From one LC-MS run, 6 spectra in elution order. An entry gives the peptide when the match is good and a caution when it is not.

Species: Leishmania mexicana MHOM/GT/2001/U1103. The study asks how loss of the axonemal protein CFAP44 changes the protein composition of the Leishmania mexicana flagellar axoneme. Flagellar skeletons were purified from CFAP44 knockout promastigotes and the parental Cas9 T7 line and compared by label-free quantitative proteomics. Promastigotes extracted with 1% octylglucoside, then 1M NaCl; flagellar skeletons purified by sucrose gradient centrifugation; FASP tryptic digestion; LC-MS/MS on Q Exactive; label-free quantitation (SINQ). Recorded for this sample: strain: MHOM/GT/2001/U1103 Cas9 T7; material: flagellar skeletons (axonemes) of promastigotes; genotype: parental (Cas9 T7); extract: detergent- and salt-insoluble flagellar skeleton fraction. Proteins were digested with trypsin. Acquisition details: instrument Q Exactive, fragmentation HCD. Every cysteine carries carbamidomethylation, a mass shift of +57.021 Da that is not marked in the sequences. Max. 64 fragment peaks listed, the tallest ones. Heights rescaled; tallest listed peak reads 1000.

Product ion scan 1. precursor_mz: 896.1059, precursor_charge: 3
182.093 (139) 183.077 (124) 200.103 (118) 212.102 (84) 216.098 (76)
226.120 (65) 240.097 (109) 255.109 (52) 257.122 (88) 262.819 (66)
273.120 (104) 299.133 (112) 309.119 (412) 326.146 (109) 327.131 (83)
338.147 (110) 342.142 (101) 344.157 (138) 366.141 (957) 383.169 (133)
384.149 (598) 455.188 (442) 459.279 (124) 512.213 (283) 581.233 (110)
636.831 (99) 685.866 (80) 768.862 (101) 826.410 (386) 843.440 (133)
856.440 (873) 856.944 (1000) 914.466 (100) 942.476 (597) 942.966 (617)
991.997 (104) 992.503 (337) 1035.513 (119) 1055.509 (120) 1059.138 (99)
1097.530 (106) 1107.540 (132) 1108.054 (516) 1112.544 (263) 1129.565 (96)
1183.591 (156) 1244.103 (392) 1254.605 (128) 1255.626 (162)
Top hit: QAGSGAGSSVGDGGGAVVAAGASAPSAEQRR picked at isotope +1
Posterior probability: 0.90
Other possibilities: -
Chemical formula: C106H177N39O43
Taxon: Leishmania mexicana
Order not shown by the fragments: Q1-A2, G5-A6, G7-S8, G11-D12, G13-V17, V18-A20, G21-S23, P25-E28, Q29-R31
Fragment assignments:
459.279  y3
843.440  y7
914.466  y8
1129.565  y11
685.866  y14++
856.440  y19++
942.476  y21++
991.997  y22++
1035.513  y23++
1107.540  y25++
200.103  b2
257.122  b3
344.157  b4
826.410  y7-NH3
1055.509  y10-NH3
1112.544  y11-NH3
1183.591  y12-NH3
1254.605  y13-NH3
182.093  b2-H2O
183.077  b2-NH3
240.097  b3-NH3
326.146  b4-H2O
327.131  b4-NH3
383.169  b5-H2O
384.149  b5-NH3
455.188  b6-NH3
512.213  b7-NH3
216.098  internal AGS
273.120  internal AGSG
856.944  y19++ M+1
992.503  y22++ M+1

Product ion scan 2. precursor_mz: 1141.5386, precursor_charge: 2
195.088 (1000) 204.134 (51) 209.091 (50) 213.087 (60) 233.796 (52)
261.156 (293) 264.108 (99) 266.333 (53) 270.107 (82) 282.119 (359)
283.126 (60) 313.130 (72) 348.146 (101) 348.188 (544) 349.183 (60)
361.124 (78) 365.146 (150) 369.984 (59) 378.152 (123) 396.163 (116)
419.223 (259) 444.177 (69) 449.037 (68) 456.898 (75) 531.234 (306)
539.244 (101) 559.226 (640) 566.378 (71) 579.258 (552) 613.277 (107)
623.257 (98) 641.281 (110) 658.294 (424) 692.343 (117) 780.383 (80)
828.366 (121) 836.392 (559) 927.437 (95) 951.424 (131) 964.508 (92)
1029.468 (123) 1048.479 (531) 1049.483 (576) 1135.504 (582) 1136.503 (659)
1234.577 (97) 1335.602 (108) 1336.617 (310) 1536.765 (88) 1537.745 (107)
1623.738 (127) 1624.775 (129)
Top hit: GHSNYVSTVTVSPDGSLCASGGK picked at isotope +2
Posterior probability: 0.99
Other possibilities: -
Chemical formula: C94H150N28O36S
Taxon: Leishmania mexicana
Order not shown by the fragments: G1-H2, S7-T10, G15-S16, G22-K23
Fragment assignments:
204.134  y2
261.156  y3
348.188  y4
419.223  y5
579.258  y6
692.343  y7
836.392  y9
951.424  y10
1048.479  y11
1135.504  y12
1234.577  y13
195.088  b2
282.119  b3
396.163  b4
559.226  b5
658.294  b6
264.108  b3-H2O
378.152  b4-H2O
828.366  b8-H2O
927.437  b9-H2O
1029.468  b10-NH3
531.234  a5
213.087  internal PD
270.107  internal PDG
365.146  internal SNY
1049.483  y11 M+1
1136.503  y12 M+1

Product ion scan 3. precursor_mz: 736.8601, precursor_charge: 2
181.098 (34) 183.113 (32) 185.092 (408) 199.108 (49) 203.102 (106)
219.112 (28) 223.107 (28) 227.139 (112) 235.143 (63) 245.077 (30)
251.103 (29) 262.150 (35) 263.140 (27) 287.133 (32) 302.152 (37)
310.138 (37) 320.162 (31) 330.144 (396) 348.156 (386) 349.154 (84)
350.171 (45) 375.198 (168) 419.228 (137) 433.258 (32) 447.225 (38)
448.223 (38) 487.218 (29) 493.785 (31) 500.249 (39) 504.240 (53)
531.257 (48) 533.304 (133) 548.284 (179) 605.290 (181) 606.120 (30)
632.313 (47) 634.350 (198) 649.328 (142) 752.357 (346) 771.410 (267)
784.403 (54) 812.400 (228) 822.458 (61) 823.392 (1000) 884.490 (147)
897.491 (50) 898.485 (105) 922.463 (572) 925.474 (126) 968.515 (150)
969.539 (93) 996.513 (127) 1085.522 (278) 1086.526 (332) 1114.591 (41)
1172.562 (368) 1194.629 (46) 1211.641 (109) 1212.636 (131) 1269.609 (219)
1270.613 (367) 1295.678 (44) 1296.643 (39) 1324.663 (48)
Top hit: TTPSYVAFTEAER picked at isotope +1
Posterior probability: 0.99
Other possibilities: -
Chemical formula: C65H98N16O23
Taxon: Leishmania mexicana
Order not shown by the fragments: A11-R13
Fragment assignments:
375.198  y3
504.240  y4
605.290  y5
752.357  y6
823.392  y7
922.463  y8
1085.522  y9
1172.562  y10
1269.609  y11
203.102  b2
287.133  y2-NH3
487.218  y4-NH3
185.092  b2-H2O
181.098  internal TP-H2O
199.108  internal TP
219.112  internal AF
223.107  internal SY-CO
235.143  internal YV-CO
251.103  internal SY
263.140  internal YV
302.152  internal AFT-H2O
320.162  internal AFT
330.144  internal PSY-H2O
348.156  internal PSY
350.171  internal SYV
419.228  internal VAFT
447.225  internal PSYV
1086.526  y9 M+1
1270.613  y11 M+1

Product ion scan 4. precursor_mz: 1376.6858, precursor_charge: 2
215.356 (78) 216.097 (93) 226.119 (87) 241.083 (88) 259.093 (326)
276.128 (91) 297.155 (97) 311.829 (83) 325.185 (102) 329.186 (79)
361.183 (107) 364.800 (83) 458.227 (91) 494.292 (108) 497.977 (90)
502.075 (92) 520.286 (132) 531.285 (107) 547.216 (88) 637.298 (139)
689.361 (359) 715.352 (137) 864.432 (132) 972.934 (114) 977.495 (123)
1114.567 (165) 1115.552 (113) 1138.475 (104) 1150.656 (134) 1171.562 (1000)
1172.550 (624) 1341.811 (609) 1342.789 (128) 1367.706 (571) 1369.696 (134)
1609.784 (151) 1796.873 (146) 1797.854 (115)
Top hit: KSQIFSTYADNQPGVHIQVFEGER picked at isotope +2
Posterior probability: 0.90
Other possibilities: -
Chemical formula: C122H184N34O39
Taxon: Leishmania mexicana
Order not shown by the fragments: K1-D10, N11-Q12, P13-V15, Q18-V19, F20-E21, G22-R24
Fragment assignments:
361.183  y3
637.298  y5
864.432  y7
977.495  y8
1114.567  y9
1367.706  y12
1609.784  y14

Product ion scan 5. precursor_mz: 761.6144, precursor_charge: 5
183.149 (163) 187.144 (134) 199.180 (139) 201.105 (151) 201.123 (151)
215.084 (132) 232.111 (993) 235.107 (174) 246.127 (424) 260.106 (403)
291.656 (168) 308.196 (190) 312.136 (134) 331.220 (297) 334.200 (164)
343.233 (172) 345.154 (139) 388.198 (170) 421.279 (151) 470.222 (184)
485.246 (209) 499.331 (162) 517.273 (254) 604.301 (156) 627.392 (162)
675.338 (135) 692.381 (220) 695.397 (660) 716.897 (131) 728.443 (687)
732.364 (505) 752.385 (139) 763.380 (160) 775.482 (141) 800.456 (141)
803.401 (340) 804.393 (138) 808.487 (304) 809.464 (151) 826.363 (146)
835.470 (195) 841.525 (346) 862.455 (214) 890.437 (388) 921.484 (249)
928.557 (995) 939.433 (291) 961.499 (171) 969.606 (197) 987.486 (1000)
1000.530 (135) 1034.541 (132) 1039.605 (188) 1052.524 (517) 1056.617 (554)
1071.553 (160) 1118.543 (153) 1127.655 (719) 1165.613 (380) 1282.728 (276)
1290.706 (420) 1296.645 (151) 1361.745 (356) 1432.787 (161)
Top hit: CVKPPIIVGDISRPHPMTVSWAAYAQSLTQRPVK picked at isotope +1
Posterior probability: 0.99
Other possibilities: -
Chemical formula: C171H276N48O46S2
Taxon: Leishmania mexicana
Order not shown by the fragments: C1-V2, V8-H15, P16-W21, P32-K34
Fragment assignments:
343.233  y3
499.331  y4
627.392  y5
728.443  y6
841.525  y7
928.557  y8
1056.617  y9
1127.655  y10
1290.706  y11
1361.745  y12
1432.787  y13
716.897  y13++
260.106  b2
388.198  b3
485.246  b4
291.656  b5++
695.397  b6
808.487  b7
835.470  b15++
1039.605  y9-NH3
232.111  a2
201.123  internal IS
235.107  internal AY
308.196  internal PPI
345.154  internal SWA
421.279  internal PPII

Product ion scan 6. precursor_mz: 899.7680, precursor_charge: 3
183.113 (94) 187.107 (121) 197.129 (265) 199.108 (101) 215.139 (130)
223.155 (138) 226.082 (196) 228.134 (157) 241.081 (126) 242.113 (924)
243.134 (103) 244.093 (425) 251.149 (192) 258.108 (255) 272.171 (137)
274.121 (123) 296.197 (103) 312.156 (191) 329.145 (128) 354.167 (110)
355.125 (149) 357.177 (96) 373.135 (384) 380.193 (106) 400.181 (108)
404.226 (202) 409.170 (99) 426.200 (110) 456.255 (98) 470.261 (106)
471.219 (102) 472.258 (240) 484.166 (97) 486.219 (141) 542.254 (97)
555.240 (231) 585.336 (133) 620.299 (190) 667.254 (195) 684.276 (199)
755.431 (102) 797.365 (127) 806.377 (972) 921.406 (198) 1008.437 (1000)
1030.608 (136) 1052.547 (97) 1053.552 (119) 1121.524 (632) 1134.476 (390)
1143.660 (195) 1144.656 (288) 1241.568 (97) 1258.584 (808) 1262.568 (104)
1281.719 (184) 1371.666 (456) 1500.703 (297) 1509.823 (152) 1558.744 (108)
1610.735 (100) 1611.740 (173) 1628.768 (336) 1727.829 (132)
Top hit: ADAAAAAMDASFSSETATATAAALPTRR picked at isotope +1
Posterior probability: 0.60
Other possibilities: something else (confidence 0.40)
Fragment assignments:
258.108  b3
329.145  b4
400.181  b5
471.219  b6
542.254  b7